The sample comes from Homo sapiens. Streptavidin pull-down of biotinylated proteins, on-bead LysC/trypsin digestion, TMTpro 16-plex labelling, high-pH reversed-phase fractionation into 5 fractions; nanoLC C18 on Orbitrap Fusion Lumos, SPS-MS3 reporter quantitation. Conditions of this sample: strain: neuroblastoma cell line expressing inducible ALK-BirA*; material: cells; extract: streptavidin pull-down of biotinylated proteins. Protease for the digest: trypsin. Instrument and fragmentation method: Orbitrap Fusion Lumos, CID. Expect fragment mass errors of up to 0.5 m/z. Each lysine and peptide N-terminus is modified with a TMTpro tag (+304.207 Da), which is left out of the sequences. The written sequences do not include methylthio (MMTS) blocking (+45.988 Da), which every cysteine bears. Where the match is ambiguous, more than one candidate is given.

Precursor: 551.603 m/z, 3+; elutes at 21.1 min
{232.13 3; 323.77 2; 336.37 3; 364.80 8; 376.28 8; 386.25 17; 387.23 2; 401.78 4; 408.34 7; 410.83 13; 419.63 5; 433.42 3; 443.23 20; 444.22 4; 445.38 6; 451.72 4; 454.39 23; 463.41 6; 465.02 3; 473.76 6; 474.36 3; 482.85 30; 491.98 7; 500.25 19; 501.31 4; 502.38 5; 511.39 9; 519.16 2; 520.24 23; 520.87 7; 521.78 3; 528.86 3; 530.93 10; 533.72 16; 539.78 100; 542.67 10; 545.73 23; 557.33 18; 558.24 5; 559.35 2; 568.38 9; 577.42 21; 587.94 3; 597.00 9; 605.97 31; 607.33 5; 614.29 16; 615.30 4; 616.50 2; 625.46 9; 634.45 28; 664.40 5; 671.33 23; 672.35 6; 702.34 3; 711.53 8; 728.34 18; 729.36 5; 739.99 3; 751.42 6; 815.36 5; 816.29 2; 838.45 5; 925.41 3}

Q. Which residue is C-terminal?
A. Arginine, symbol R.

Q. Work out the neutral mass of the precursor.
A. 1651.787 Da. Working: subtract the proton mass 1.00728 from the m/z, then multiply by 3.

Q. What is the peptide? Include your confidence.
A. AGSSGSSSGGGGGGPGGR (very high)

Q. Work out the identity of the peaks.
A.
232.13  y2
386.25  y4
443.23  y5
500.25  y6
557.33  y7
614.29  y8
671.33  y9
728.34  y10
364.80  y10^2
815.36  y11
408.34  y11^2
451.72  y12^2
376.28  b1
433.42  b2
607.33  b4
664.40  b5
751.42  b6
838.45  b7
925.41  b8
577.42  b12^2
605.97  b13^2
634.45  b14^2
739.99  b17^2
502.38  b3-18
482.85  b9-18^2
511.39  b10-18^2
539.78  b11-18^2
568.38  b12-18^2
597.00  b13-18^2
625.46  b14-18^2
520.24  b3 or b10^2
545.73  p-18^3
387.23  y4+i
444.22  y5+i
501.31  y6+i
615.30  y8+i
672.35  y9+i
729.36  y10+i
816.29  y11+i

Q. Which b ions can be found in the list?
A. b1, b2, b4, b5, b6, b7, b8, b12, b13, b14 and b17.

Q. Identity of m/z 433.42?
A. m/z 433.42 is assigned as b2, that is, the first 2 residues (AG), charge 1+.